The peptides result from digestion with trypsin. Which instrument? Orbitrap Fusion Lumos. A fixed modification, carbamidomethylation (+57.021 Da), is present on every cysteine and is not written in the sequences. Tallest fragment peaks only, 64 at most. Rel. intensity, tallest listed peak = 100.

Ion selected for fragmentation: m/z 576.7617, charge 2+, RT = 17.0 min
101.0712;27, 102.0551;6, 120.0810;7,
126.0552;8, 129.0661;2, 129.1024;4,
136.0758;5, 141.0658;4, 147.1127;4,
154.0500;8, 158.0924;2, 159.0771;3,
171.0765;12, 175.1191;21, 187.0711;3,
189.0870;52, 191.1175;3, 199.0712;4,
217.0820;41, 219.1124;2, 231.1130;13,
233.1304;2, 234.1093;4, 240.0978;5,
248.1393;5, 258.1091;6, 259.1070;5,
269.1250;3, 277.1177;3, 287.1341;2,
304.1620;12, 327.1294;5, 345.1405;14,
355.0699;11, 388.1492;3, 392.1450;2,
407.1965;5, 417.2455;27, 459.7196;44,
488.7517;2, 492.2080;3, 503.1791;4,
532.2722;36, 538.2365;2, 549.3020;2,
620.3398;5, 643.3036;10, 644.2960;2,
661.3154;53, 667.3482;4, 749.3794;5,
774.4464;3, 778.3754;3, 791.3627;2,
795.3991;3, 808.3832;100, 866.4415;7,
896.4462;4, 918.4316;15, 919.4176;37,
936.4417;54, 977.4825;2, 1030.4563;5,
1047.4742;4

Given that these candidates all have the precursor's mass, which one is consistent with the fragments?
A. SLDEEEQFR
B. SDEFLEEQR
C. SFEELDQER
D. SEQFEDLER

Answer: D, SEQFEDLER.

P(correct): 0.99
Peak assignments: [(175.1191, "y1"), (304.1620, "y2"), (417.2455, "y3"), (532.2722, "y4"), (661.3154, "y5"), (808.3832, "y6"), (936.4417, "y7"), (217.0820, "b2"), (345.1405, "b3"), (492.2080, "b4"), (158.0924, "y1-NH3"), (287.1341, "y2-NH3"), (643.3036, "y5-H2O"), (791.3627, "y6-NH3"), (918.4316, "y7-H2O"), (919.4176, "y7-NH3"), (459.7196, "y7-H2O²⁺"), (1047.4742, "y8-H2O"), (199.0712, "b2-H2O"), (327.1294, "b3-H2O"), (189.0870, "a2"), (259.1070, "int(FE-H2O)"), (277.1177, "int(FE)"), (392.1450, "int(FED)"), (101.0712, "imm. Q"), (102.0551, "imm. E"), (120.0810, "imm. F")]
Likely interfering peptide: DAAFEAVTSSR [z=2] - b2 187.0711, b3 258.1091, y5 549.3020, y6 620.3398, y7 749.3794, y8 896.4462